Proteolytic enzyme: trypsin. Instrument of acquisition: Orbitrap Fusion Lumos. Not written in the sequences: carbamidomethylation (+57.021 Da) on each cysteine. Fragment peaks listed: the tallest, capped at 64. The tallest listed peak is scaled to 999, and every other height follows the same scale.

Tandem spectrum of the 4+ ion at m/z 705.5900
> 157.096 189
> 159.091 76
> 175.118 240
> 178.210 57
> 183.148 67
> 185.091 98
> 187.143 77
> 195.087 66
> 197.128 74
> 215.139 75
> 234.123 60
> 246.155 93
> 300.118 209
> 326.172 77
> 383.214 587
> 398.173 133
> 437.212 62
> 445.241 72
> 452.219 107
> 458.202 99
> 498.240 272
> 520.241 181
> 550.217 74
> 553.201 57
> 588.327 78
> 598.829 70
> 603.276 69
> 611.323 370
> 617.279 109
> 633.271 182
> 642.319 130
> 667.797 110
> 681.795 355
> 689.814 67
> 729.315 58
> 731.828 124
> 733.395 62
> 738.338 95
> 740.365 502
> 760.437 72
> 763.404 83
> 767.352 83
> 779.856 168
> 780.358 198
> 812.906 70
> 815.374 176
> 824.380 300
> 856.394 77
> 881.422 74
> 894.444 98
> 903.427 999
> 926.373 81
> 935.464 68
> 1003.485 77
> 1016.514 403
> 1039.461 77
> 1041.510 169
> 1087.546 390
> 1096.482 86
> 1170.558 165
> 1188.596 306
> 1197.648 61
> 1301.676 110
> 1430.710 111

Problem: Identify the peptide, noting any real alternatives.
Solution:
* GVPSDWATHMIGHELTALYEIDHAR (0.99)

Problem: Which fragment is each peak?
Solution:
157.096 b2
159.091 imm W
175.118 y1
185.091 int(PS)
187.143 int(LT-CO)
195.087 int(GH)
197.128 int(VP)
215.139 int(LT)
246.155 y2
300.118 int(PSD)
383.214 y3
437.212 int(IGHE)
452.219 y7^2+
498.240 y4
611.323 y5
740.365 y6
812.906 y14^2+
903.427 y7
1003.485 y17^2+
1016.514 y8
1087.546 y9
1188.596 y10
1301.676 y11
1430.710 y12

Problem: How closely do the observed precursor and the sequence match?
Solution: The calculated m/z equals 705.5947; accordingly, the error equals -6.7 ppm.

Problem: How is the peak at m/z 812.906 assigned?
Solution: m/z 812.906: y14^2+, the last 14 residues (GHELTALYEIDHAR), charge 2+.

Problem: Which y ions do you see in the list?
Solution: y1, y2, y3, y4, y5, y6, y7, y8, y9, y10, y11, y12, y14 and y17.

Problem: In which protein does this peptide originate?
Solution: Iron-containing alcohol dehydrogenase (Fjoh_0760, A5FLW9), residues 257 to 281.